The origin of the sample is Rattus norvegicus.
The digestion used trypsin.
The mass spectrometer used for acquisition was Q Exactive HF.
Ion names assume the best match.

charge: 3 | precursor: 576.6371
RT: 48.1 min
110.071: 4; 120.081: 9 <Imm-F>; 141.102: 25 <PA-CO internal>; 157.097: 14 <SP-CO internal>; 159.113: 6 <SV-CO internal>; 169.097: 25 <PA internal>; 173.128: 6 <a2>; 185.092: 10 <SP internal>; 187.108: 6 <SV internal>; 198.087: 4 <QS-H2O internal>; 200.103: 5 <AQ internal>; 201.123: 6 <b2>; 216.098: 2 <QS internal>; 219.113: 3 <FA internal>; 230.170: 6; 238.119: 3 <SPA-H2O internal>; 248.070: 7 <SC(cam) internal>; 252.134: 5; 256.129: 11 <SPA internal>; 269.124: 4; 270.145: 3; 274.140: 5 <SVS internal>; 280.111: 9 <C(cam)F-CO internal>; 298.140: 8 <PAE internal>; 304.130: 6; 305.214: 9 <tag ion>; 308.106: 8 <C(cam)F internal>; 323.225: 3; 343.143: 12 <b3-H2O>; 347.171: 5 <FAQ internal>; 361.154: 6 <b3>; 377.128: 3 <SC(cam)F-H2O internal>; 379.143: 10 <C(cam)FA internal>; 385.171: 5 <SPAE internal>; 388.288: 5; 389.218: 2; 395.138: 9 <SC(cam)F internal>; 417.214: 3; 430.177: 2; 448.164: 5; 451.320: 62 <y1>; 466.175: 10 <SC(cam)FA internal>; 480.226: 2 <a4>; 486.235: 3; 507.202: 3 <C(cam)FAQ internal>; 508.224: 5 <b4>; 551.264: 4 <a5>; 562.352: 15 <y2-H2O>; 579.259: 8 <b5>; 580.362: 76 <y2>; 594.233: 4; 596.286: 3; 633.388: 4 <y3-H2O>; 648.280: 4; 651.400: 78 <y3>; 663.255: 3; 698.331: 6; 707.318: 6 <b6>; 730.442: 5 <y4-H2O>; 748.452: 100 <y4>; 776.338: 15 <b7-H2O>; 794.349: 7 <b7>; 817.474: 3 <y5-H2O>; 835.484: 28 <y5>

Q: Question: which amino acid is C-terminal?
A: Lysine (K)

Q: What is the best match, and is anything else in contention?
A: LSC(cam)FAQSVSPAEK(tmtpro) - 99%

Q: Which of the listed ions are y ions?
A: y1, y2, y3, y4 and y5.

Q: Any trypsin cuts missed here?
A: Missed sites: 0.

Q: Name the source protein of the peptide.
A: Fascin (Fscn1, P85845), residues 119 to 131.

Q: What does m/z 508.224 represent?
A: m/z 508.224 corresponds to b4, i.e. the first 4 residues (LSCF), charge 1+.